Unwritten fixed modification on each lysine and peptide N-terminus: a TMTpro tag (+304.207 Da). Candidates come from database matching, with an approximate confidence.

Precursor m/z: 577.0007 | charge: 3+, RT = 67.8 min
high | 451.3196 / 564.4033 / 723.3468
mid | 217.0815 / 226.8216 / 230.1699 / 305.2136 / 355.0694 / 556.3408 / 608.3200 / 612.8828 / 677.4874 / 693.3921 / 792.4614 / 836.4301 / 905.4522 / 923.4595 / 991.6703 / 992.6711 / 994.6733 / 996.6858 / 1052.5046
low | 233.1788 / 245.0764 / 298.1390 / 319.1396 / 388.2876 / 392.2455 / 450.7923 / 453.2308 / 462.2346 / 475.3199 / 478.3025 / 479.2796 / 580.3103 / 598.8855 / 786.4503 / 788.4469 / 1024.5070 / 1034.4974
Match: SSEDISEIIK (99%)
Mods: only the fixed ones; Elemental formula: C63[13C]14H131N13[15N]4O26; Calculated monoisotopic mass: 1727.9802 Da; Matched intensity: 67%; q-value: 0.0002; Organism: Bdellovibrio bacteriovorus; Neutral mass: 1727.980 Da
Labelled peaks: 723.3468: b4; 451.3196: y1; 564.4033: y2; 1052.5046: b7; 905.4522: b6-H2O; 836.4301: b5; 677.4874: y3; 608.3200: b3; 923.4595: b6; 305.2136: intact tag; 217.0815: SE internal; 392.2455: b1; 1034.4974: b7-H2O; 245.0764: ED internal; 1024.5070: a7; 479.2796: b2

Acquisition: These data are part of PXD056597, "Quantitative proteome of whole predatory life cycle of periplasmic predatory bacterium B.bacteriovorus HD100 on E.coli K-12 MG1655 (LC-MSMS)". Species sampled: Bdellovibrio bacteriovorus HD100. The protease used was trypsin. MS used: Orbitrap Fusion Lumos.